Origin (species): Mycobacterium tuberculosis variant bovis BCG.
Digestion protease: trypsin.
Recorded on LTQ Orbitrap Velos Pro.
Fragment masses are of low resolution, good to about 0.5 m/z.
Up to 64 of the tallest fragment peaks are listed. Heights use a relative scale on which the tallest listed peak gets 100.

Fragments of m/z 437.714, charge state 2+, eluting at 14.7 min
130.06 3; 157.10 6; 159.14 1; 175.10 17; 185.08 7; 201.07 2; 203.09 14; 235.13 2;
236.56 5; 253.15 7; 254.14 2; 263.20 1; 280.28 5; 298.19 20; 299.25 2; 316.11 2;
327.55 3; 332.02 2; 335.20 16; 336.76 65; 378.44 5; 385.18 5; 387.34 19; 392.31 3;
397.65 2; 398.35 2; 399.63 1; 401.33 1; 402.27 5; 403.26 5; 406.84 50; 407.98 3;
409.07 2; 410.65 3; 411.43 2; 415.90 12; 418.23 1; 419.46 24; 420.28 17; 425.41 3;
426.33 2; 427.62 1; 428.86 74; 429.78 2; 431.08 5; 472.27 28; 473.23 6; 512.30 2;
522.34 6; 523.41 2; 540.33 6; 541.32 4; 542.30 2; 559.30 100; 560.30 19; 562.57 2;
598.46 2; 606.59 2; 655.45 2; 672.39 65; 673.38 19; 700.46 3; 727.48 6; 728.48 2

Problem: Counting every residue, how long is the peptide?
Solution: 7 amino acid residues.

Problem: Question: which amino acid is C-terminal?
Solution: Arginine (R)

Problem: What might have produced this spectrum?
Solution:
* TTISHC[Carbamidomethyl]R, probability 0.99

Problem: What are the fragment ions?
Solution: [(157.10, "y1-H2O"), (175.10, "y1 or a2"), (185.08, "b2-H2O"), (203.09, "b2"), (280.28, "y4++"), (298.19, "b3-H2O"), (316.11, "b3"), (335.20, "y2"), (336.76, "y5++"), (385.18, "b4-H2O"), (387.34, "y6++"), (403.26, "b4"), (428.86, "parent-H2O++"), (472.27, "y3"), (473.23, "y3 iso1"), (512.30, "a5"), (522.34, "b5-H2O"), (523.41, "b5-H2O iso1"), (540.33, "b5"), (559.30, "y4"), (560.30, "y4 iso1"), (672.39, "y5"), (673.38, "y5 iso1"), (700.46, "b6")]

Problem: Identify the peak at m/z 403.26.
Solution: The signal at m/z 403.26 corresponds to b4, namely the first 4 residues (TTIS), charge 1+.